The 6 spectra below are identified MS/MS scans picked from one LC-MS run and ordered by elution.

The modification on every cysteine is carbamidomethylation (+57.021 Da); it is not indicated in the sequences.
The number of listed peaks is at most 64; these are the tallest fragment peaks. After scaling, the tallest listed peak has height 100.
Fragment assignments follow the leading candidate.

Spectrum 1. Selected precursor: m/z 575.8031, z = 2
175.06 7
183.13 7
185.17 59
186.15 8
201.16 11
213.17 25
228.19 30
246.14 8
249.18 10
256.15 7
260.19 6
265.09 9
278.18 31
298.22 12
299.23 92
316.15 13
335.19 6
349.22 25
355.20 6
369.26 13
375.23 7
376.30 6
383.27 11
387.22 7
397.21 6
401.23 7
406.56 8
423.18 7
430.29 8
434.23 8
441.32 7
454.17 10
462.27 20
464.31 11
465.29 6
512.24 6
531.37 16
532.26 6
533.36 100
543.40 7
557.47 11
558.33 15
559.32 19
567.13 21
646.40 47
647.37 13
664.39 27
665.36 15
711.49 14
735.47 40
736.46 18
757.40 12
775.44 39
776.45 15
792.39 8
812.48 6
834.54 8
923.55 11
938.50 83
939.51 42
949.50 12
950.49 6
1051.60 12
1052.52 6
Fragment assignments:
246.14,y2 +VK
375.23,y3 +E
531.37,y5 +GV
646.40,y6 +N(deam)
775.44,y7 +E
938.50,y8 +Y
1051.60,y9 +L
213.17,b2 +VL
376.30,b3 +Y
776.45,b7
228.19,y2-H2O
757.40,y7-H2O
185.17,a2
567.13,parent-H2O 2+
532.26,y5 13C
647.37,y6 13C
939.51,y8 13C
1052.52,y9 13C
Candidate: VLYEN(deam)GVEVK, 98%

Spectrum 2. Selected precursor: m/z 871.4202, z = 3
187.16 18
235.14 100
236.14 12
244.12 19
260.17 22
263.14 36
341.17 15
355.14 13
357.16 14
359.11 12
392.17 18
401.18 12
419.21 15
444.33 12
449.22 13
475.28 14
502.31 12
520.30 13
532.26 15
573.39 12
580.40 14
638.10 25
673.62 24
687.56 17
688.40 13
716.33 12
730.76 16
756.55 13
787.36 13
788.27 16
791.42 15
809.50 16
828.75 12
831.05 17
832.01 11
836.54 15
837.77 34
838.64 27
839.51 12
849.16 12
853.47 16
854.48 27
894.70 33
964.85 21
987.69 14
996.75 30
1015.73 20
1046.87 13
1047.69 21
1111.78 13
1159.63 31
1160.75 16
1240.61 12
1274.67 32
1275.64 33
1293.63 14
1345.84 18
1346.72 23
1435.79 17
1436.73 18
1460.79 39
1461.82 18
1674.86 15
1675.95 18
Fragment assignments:
260.17,y2 +IK
187.16,y3 2+ +I
444.33,y4 +A
573.39,y5 +E
687.56,y6 +N
987.69,y9 +ATK
1159.63,y11 +GD
580.40,y11 2+
1274.67,y12 +N(deam)
638.10,y12 2+
1345.84,y13 +A
673.62,y13 2+
1460.79,y14 +D
730.76,y14 2+
787.36,y15 2+ +I
1674.86,y16 +T
837.77,y16 2+
894.70,y17 2+ +I
996.75,y19 2+ +GM(ox)
263.14,b2 +DF
392.17,b3 +E
449.22,b4 +G
520.30,b5 +A
849.16,b17 2+
502.31,b5-H2O
235.14,a2
1160.75,y11 13C
1461.82,y14 13C
1675.95,y16 13C
Candidate: DFEGATGM(ox)ITIDAN(deam)GDATKNEAIIK, 98%

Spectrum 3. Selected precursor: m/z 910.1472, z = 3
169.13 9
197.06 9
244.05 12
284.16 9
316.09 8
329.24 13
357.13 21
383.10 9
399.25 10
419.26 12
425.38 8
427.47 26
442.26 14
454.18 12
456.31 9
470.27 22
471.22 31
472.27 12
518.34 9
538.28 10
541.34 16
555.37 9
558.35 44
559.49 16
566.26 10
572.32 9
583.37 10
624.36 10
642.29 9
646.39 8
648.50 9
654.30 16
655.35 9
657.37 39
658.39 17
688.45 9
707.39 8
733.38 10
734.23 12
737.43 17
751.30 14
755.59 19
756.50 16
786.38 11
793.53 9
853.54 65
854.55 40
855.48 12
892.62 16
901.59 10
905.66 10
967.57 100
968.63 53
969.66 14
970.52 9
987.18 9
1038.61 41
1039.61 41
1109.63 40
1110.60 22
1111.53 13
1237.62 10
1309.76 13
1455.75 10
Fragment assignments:
471.22,y4
558.35,y5 +S
657.37,y6 +V
756.50,y7 +V
853.54,y8 +P
427.47,y8 2+
967.57,y10 +GG
1038.61,y11 +A
1109.63,y12 +A
1309.76,y14 +SL
987.18,y21 2+
244.05,b3 +ADG
357.13,b4 +L
470.27,b5 +I
583.37,b6 +I
654.30,b7 +A
755.59,b8 +T
541.34,y5-NH3
892.62,y9-H2O
646.39,y14-H2O 2+
1455.75,y15-NH3
169.13,b2-H2O
442.26,a5
329.24,a4 or y6 2+
555.37,a6 or y12 2+
472.27,y4 13C
559.49,y5 13C
658.39,y6 13C
854.55,y8 13C
968.63,y10 13C
1110.60,y12 13C
Candidate: ADGLIIATPTGSTGYSLAAGGPVVSPQAR selected as M+1, 99%

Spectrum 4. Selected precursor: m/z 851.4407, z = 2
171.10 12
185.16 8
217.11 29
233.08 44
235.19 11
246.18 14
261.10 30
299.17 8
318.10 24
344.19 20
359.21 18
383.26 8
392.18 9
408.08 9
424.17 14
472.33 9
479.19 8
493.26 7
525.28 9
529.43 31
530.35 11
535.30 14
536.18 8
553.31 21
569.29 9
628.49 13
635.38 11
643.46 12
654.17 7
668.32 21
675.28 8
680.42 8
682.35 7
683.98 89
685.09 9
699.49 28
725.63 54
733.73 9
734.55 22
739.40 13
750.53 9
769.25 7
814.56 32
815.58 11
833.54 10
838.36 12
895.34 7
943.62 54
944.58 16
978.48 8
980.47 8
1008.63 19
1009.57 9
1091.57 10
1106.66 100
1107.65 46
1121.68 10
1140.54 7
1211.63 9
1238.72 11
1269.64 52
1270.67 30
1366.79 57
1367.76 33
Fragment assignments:
246.18,y2 +VK
359.21,y3 +L
529.43,y5 +GL
628.49,y6 +V
699.49,y7 +A
814.56,y8 +D
408.08,y8 2+
943.62,y9 +E
1106.66,y10 +Y
1269.64,y11 +Y
635.38,y11 2+
1366.79,y12 +P
683.98,y12 2+
734.55,y13 2+ +T
235.19,b2 +FS
682.35,y7-NH3
725.63,y13-H2O 2+
217.11,b2-H2O
318.10,b3-H2O
472.33,y4 or y9 2+
530.35,y5 13C
815.58,y8 13C
944.58,y9 13C
1107.65,y10 13C
1270.67,y11 13C
1367.76,y12 13C
Candidate: FSTPYYEDAVGLLVK, 99%

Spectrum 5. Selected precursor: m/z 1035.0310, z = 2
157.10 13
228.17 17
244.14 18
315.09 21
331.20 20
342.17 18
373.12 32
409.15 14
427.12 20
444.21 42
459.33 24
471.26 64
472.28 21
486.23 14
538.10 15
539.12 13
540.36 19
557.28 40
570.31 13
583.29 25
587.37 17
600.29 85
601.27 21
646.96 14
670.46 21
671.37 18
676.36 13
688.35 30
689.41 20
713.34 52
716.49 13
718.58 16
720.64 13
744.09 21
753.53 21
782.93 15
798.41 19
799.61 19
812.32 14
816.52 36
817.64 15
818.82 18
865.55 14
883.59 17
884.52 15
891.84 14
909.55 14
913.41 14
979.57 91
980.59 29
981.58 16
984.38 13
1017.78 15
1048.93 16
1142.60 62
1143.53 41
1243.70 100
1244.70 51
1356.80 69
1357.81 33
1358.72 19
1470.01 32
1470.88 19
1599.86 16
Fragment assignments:
331.20,y3 +ALK
459.33,y4 +Q
587.37,y5 +Q
688.35,y6 +T
816.52,y7 +Q
979.57,y8 +Y
1142.60,y9 +Y
1243.70,y10 +T
1356.80,y11 +L
1470.01,y12 +L
157.10,b1 +(carb)-L
228.17,b2 +A
342.17,b3 +N
471.26,b4 +E
600.29,b5 +E
713.34,b6 +L
570.31,y5-NH3
670.46,y6-H2O
583.29,b5-NH3
909.55,b8-H2O
798.41,a7 or y7-H2O
472.28,b4 13C
601.27,b5 13C
817.64,y7 13C
980.59,y8 13C
1143.53,y9 13C
1244.70,y10 13C
1357.81,y11 13C
1470.88,y12 13C
Candidate: (carb)-LANEELLTYYQTQQALK, 90%

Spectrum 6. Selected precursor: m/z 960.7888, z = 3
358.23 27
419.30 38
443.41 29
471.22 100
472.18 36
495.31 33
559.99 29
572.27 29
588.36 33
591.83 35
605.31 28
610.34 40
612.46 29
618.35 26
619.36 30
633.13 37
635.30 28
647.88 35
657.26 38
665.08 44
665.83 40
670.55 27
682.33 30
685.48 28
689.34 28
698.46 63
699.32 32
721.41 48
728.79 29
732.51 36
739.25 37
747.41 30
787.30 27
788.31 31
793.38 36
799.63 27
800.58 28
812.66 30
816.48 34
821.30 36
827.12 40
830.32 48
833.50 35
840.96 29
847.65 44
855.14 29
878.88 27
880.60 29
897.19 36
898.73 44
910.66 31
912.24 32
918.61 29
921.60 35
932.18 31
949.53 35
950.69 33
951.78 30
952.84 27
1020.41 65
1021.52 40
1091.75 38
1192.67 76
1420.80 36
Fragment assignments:
419.30,y3 +LMR
605.31,y4 +W
949.53,y7 +NMV
1091.75,y9 +AA
1192.67,y10 +T
1420.80,y12 +EV
559.99,b12 2+
Candidate: TAGEASQDTEGAQTIEVTAANMVWLMR, 90%

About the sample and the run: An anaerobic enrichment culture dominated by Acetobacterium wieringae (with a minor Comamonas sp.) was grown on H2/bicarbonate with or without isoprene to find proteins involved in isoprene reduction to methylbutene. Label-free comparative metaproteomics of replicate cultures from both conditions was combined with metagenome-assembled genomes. Sample details: organism: enrichment culture (Acetobacterium wieringae and Comamonas sp.); material: cells; medium: H2/bicarbonate minimal medium; treatment: isoprene; time: 10 days. The proteins were cleaved with trypsin. Data were collected with HCD fragmentation on Orbitrap Fusion Lumos. Fragment masses are of low resolution, good to about 0.5 m/z.